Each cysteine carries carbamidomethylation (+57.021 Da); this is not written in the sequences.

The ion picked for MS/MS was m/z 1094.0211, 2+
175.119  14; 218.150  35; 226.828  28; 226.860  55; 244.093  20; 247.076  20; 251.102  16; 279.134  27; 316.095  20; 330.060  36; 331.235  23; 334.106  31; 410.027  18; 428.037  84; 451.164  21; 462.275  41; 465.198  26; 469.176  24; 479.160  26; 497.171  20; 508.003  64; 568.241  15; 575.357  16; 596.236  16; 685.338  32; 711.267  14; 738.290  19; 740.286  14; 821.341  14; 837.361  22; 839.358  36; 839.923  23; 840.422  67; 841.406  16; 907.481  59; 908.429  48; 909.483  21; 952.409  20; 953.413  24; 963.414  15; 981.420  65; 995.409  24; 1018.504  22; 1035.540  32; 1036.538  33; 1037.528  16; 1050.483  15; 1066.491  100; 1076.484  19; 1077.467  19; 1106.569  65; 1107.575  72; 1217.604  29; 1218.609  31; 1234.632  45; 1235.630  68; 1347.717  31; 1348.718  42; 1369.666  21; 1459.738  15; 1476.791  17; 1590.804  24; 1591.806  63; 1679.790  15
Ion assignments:
218.150 → y2
331.235 → y3
462.275 → y4
575.357 → y5
907.481 → y9
1035.540 → y10
1106.569 → y11
1234.632 → y12
1347.717 → y13
1590.804 → y15
247.076 → b2
334.106 → b3
497.171 → b4
596.236 → b5
711.267 → b6
952.409 → b8
1018.504 → y10-NH3
1217.604 → y12-NH3
316.095 → b3-H2O
479.160 → b4-H2O
469.176 → a4
568.241 → a5
465.198 → int DSYV
953.413 → b8 iso1
1036.538 → y10 iso1
1107.575 → y11 iso1
1218.609 → y12-NH3 iso1
1235.630 → y12 iso1
1348.718 → y13 iso1
1591.806 → y15 iso1
Proposed peptide: MDSYVDQLQAQGGSMIMLAK at M+1 - probable, 90%
Mods: none; Elemental formula: C92H152N24O31S3; Calculated monoisotopic mass: 2185.0217 Da

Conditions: Taxon: Escherichia coli. The study asks how the T7 phage kinase (T7K, gene 0.7) counteracts bacterial defences, using phosphoproteomics of E. coli infected with wild-type T7 and kinase mutants, other phages, or carrying defence systems. The design includes uninfected controls, kinase knockout and catalytic-dead T7 mutants, time courses, and three biological replicates per infection state. Conditions of this sample: material: cells. Cleaved with trypsin. These are HCD spectra.